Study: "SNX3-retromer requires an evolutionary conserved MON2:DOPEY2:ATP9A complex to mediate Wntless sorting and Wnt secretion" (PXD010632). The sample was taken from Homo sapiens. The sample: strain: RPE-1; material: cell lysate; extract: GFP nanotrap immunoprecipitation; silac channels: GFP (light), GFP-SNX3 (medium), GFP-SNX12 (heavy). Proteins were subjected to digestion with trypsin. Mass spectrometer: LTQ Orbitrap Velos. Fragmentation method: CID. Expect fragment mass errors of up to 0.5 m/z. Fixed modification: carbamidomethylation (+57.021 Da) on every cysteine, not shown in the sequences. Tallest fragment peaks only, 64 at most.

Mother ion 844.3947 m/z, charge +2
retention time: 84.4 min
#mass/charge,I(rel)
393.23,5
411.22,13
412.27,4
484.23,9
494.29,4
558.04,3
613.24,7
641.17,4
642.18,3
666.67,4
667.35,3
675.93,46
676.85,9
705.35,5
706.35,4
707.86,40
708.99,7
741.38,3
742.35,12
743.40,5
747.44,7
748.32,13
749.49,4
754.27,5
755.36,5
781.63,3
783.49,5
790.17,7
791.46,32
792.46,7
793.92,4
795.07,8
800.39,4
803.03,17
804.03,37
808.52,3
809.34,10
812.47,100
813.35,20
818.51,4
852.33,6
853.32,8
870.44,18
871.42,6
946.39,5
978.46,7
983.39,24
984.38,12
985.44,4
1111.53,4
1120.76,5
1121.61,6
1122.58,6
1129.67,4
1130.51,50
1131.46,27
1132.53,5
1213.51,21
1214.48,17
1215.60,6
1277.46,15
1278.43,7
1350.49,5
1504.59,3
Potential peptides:
- CLHM[Oxidation]FLQEEAIDR[Label:13C(6)15N(4)], 0.99
Mods: oxidation on M4 and a heavy SILAC label on R13; Chemical formula: C65[13C]6H112N16[15N]4O23S2; Monoisotopic mass: 1686.7733 Da; Precursor mass error: +0.9 ppm; Matched intensity: 38%; Backbone bonds with an ion: 8 of 12; Protein match: Sorting nexin-12 (SNX12, Q9UMY4); Protein positions: 141-153; Taxon: Homo sapiens; Order taken from the database: C1-L2, A10-R13
Ions assigned:
484.23 → y(4)
613.24 → y(5)
742.35 → y(6)
870.44 → y(7)
983.39 → y(8)
1130.51 → y(9)
1277.46 → y(10)
707.86 → y(11)²⁺
411.22 → b(3)
558.04 → b(4)
705.35 → b(5)
818.51 → b(6)
946.39 → b(7)
852.33 → y(7)-H2O
853.32 → y(7)-NH3
393.23 → b(3)-H2O
800.39 → b(6)-H2O
412.27 → b(3) isotope
743.40 → y(6) isotope
871.42 → y(7) isotope
984.38 → y(8) isotope
1131.46 → y(9) isotope
1278.43 → y(10) isotope